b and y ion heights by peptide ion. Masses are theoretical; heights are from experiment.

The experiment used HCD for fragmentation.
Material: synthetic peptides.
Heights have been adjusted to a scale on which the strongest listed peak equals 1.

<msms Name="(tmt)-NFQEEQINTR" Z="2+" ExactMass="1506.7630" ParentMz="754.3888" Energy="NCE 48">
<peaks>
<p mz="175.1190" intensity="0.67" assignment="y1+"/>
<p mz="276.1666" intensity="0.19" assignment="y2+"/>
<p mz="344.2131" intensity="1.00" assignment="b1+"/>
<p mz="491.2816" intensity="0.57" assignment="b2+"/>
<p mz="503.2936" intensity="0.09" assignment="y4+"/>
<p mz="619.3401" intensity="0.50" assignment="b3+"/>
<p mz="631.3522" intensity="0.20" assignment="y5+"/>
<p mz="748.3827" intensity="0.52" assignment="b4+"/>
<p mz="760.3948" intensity="0.13" assignment="y6+"/>
<p mz="877.4253" intensity="0.33" assignment="b5+"/>
<p mz="889.4374" intensity="0.05" assignment="y7+"/>
<p mz="1005.4839" intensity="0.10" assignment="b6+"/>
<p mz="1017.4960" intensity="0.03" assignment="y8+"/>
<p mz="1164.5643" intensity="0.04" assignment="y9+"/>
<p mz="1333.6586" intensity="0.03" assignment="b9+"/>
</peaks>
</msms>

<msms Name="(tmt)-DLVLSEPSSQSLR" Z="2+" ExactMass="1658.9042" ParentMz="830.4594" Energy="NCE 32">
<peaks>
<p mz="175.1190" intensity="0.29" assignment="y1+"/>
<p mz="288.2030" intensity="0.04" assignment="y2+"/>
<p mz="345.1971" intensity="0.65" assignment="b1+"/>
<p mz="375.2350" intensity="0.04" assignment="y3+"/>
<p mz="458.2812" intensity="0.64" assignment="b2+"/>
<p mz="503.2936" intensity="0.03" assignment="y4+"/>
<p mz="557.3496" intensity="0.85" assignment="b3+"/>
<p mz="590.3256" intensity="0.04" assignment="y5+"/>
<p mz="670.4337" intensity="0.50" assignment="b4+"/>
<p mz="677.3577" intensity="0.03" assignment="y6+"/>
<p mz="774.4105" intensity="1.00" assignment="y7+"/>
<p mz="886.5083" intensity="0.70" assignment="b6+"/>
<p mz="903.4531" intensity="0.16" assignment="y8+"/>
<p mz="983.5611" intensity="0.02" assignment="b7+"/>
<p mz="990.4850" intensity="0.53" assignment="y9+"/>
<p mz="1070.5931" intensity="0.05" assignment="b8+"/>
<p mz="1103.5691" intensity="0.64" assignment="y10+"/>
<p mz="1157.6251" intensity="0.04" assignment="b9+"/>
<p mz="1202.6376" intensity="0.31" assignment="y11+"/>
<p mz="1285.6837" intensity="0.04" assignment="b10+"/>
<p mz="1315.7216" intensity="0.30" assignment="y12+"/>
<p mz="1372.7157" intensity="0.04" assignment="b11+"/>
<p mz="1485.7998" intensity="0.06" assignment="b12+"/>
</peaks>
</msms>

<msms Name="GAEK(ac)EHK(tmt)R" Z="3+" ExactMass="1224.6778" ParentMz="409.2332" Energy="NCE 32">
<peaks>
<p mz="129.0659" intensity="0.15" assignment="b2+"/>
<p mz="175.1190" intensity="0.10" assignment="y1+"/>
<p mz="266.6920" intensity="0.06" assignment="y2++"/>
<p mz="335.2215" intensity="0.24" assignment="y3++"/>
<p mz="399.7428" intensity="0.32" assignment="y4++"/>
<p mz="484.7956" intensity="0.61" assignment="y5++"/>
<p mz="549.3169" intensity="1.00" assignment="y6++"/>
<p mz="584.8354" intensity="0.04" assignment="y7++"/>
</peaks>
</msms>